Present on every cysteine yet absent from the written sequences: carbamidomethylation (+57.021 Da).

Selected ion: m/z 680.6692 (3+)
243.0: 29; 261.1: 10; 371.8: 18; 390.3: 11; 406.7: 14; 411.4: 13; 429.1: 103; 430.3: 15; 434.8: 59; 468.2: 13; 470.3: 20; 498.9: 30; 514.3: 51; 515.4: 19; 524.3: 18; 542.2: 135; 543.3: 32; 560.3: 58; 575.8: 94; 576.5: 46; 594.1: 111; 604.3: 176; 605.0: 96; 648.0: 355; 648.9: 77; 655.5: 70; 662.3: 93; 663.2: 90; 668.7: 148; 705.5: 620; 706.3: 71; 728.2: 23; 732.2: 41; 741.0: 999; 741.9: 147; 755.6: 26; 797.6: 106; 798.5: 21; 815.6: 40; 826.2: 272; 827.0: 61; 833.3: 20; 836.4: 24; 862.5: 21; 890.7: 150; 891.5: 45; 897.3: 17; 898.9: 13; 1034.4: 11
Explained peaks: {"y7+": 655.5, "y9++": 434.8, "y11++": 498.9, "y13++": 575.8, "y14++": 604.3, "y15++": 648.0, "y16++": 705.5, "y17++": 741.0, "y18++": 797.6, "y19++": 826.2, "y20++": 890.7, "y20+++": 594.1, "b5+": 560.3, "b2-H2O+": 243.0, "b4-H2O+": 429.1, "b7-H2O+": 728.2, "b5-H2O+ or b12-H2O++": 542.2, "b4-H2O+ 13C": 430.3}
Peptide matches:
1. EMEGLADSGPGGAGRPAAVAAR - very high
Mods: none | Elemental formula: C83H138N28O30S | Monoisotopic mass: 2038.9854 Da | Error: +0.2 ppm | Bonds covered: 11 of 21 | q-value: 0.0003 | Protein: Protein capicua homolog (CIC, Q96RK0) | Residues: 531-552 | Species: Homo sapiens

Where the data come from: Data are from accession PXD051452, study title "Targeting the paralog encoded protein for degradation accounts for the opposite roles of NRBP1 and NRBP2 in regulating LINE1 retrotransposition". Sample: Homo sapiens. Sample conditions: strain: MCF-7; material: cells; extract: immunoprecipitate, in-gel trypsin digest. Proteins were subjected to digestion with trypsin. Low-resolution MS/MS; allow 0.5 m/z on fragment masses.